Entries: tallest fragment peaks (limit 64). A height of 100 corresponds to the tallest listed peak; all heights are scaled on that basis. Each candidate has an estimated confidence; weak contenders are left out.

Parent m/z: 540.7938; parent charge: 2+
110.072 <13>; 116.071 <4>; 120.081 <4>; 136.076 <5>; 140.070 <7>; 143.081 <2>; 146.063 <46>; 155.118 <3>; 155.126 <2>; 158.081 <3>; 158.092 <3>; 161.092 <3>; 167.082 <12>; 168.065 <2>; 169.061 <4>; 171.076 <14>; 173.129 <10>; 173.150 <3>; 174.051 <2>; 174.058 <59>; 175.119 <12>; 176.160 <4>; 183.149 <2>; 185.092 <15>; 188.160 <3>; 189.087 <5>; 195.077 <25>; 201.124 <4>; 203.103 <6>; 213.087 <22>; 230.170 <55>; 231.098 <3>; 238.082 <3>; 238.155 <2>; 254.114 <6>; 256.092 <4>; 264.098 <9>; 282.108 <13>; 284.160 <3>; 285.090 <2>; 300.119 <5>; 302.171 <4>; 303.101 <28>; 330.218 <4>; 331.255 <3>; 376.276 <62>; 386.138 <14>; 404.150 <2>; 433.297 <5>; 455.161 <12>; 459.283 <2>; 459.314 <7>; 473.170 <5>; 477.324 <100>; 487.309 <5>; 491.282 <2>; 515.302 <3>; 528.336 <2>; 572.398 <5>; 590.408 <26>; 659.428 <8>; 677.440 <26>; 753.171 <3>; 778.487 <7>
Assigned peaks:
- 376.276: y1
- 677.440: y4
- 778.487: y5
- 174.058: b1
- 303.101: b2
- 404.150: b3
- 659.428: y4-H2O
- 330.218: y4-H2O^2
- 285.090: b2-H2O
- 386.138: b3-H2O
- 146.063: a1
- 284.160: internal ITS-H2O
- 302.171: internal ITS
- 230.170: tag ion
Assignment: (ac)-METITSK(tmt)
Assignment confidence: 0.75
Not ruled out: (ac)-METISTK(tmt) (confidence 0.15)
Observed mass: 1079.573 Da

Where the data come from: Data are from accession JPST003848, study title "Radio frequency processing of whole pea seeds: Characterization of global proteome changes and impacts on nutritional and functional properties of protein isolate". Sample origin: Lathyrus oleraceus subsp. oleraceus. Experimental condition: material: seed protein isolate. The protease here was trypsin. Instrument = Q Exactive; fragmentation = HCD.